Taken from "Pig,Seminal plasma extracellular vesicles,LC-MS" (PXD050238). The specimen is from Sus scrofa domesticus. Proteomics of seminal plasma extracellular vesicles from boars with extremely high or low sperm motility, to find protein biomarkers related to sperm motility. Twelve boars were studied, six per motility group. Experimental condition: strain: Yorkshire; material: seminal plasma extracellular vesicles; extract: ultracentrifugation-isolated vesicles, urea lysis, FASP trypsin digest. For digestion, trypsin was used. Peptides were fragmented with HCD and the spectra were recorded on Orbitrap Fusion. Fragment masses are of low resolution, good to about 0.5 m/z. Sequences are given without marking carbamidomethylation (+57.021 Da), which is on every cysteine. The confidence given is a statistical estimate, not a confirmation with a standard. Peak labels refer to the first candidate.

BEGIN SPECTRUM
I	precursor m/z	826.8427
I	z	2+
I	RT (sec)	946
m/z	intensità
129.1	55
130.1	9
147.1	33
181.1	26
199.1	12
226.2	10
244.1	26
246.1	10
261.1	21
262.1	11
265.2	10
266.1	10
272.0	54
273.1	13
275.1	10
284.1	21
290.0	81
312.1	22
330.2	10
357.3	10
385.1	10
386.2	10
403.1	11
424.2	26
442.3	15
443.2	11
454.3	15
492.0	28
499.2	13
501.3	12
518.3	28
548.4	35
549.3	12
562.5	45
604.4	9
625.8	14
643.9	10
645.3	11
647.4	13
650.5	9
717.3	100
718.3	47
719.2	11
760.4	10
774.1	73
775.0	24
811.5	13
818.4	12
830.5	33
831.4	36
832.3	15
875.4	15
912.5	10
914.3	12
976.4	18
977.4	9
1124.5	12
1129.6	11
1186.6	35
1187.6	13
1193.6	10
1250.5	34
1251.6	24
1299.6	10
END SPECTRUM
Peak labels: y1-H2O+ at 129.1, y1+ at 147.1, b2-H2O+ at 272.0, y2+ at 284.1, b2+ at 290.0, b3-H2O+ at 385.1, b3+ at 403.1, b5-H2O+ at 499.2, y11++ at 625.8, y5+ at 647.4, y6+ at 760.4, y7+ at 875.4, y8+ at 976.4, y8+ isotope at 977.4, y10+ at 1193.6, y11+ at 1250.5, y11+ isotope at 1251.6
First choice: ECIGGCTDLESM[Oxidation]HK 99%
Modified residues: oxidation on M12 | Elemental formula: C64H105N19O26S3 | Theoretical neutral mass: 1651.6640 Da | Precursor error: +4.1 ppm | Backbone bonds with an ion: 9 of 13 | Observed mass: 1651.671 Da | Order not shown by the fragments: E1-C2, G5-C6, E10-M12